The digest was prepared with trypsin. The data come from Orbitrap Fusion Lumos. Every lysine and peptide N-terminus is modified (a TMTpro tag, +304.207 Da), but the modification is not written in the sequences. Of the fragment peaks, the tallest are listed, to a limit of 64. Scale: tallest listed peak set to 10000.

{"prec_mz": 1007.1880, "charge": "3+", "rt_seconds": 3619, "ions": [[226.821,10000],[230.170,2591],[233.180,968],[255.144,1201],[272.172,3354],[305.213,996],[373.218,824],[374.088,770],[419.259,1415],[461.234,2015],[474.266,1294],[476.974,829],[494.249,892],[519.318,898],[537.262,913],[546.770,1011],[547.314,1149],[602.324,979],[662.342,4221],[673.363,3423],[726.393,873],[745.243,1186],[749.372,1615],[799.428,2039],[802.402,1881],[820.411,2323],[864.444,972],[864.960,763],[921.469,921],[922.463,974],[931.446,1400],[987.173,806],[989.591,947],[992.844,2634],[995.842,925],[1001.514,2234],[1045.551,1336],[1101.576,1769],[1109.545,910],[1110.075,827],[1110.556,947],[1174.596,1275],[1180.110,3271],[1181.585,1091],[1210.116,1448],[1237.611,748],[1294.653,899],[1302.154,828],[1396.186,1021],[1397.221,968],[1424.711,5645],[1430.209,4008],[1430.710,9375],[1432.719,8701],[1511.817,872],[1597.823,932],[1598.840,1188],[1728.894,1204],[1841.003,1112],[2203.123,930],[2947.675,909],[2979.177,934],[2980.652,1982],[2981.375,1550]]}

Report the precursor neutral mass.
3018.542 Da. Working: subtract the proton mass 1.00728 from the m/z, then multiply by 3.

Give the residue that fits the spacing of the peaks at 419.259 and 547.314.
Difference 128.055, in line with glutamine (Q) (residue mass 128.059).

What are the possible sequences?
NQDSATTSALEFSKEEAQTTPR (0.99)

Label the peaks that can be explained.
y2-NH3	255.14
y2	272.17
whole tag	305.21
y3	373.22
b1	419.26
y4	474.27
a2	519.32
b2	547.31
y5	602.32
b3	662.34
y6	673.36
b4	749.37
y11(2+)	799.43
y7	802.40
b5	820.41
b6	921.47
y8	931.45
p-NH3(3+)	1001.51
b8	1109.55
b8 iso1	1110.56

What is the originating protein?
Outer membrane protein (Bd0883, Q6MPH1), residues 19 to 40.

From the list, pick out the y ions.
y2, y3, y4, y5, y6, y7, y8 and y11.